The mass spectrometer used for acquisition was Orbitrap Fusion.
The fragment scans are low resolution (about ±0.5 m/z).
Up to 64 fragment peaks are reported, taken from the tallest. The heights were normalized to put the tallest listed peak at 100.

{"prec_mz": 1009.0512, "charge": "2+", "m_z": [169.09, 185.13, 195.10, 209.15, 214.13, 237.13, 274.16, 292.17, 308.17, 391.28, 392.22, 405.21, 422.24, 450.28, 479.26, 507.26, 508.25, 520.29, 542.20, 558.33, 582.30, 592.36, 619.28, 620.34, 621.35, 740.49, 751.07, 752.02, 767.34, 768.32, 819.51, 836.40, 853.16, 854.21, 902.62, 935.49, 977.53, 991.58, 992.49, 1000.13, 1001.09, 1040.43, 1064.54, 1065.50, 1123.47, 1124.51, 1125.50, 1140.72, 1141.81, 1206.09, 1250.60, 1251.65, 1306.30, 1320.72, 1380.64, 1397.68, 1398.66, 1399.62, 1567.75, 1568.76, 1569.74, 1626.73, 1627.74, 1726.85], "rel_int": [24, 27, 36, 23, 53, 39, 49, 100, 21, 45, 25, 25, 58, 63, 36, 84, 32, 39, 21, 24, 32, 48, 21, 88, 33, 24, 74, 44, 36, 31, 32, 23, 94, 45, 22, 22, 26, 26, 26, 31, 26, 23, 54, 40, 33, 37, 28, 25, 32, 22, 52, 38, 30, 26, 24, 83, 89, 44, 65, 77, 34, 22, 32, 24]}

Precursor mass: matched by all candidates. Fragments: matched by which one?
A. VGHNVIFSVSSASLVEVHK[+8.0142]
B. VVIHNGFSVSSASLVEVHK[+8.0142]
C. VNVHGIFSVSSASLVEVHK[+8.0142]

Option C: VNVHGIFSVSSASLVEVHK[+8.0142]. Tally of matched b and y ions: 17 for A, 18 for B and 22 for C.

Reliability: very strong, 99%
Peak assignments: 214.13 b2; 274.16 y2-18; 292.17 y2; 391.28 y3; 422.24 a4; 450.28 b4; 479.26 a5; 507.26 b5; 508.25 b5 isotope; 520.29 y4; 582.30 y11^2; 592.36 a6; 619.28 y5; 620.34 b6; 621.35 b6 isotope; 740.49 b15-18^2; 767.34 b7; 819.51 y7; 836.40 b8-18; 853.16 y16^2; 902.62 y17^2; 935.49 b9-18; 977.53 y9; 1000.13 prec-18^2; 1040.43 b10; 1064.54 y10; 1065.50 y10 isotope; 1250.60 y12; 1251.65 y12 isotope; 1380.64 b14-18 or y13-17; 1397.68 y13; 1398.66 b14; 1399.62 b14 isotope; 1567.75 y15; 1568.76 y15 isotope; 1626.73 b16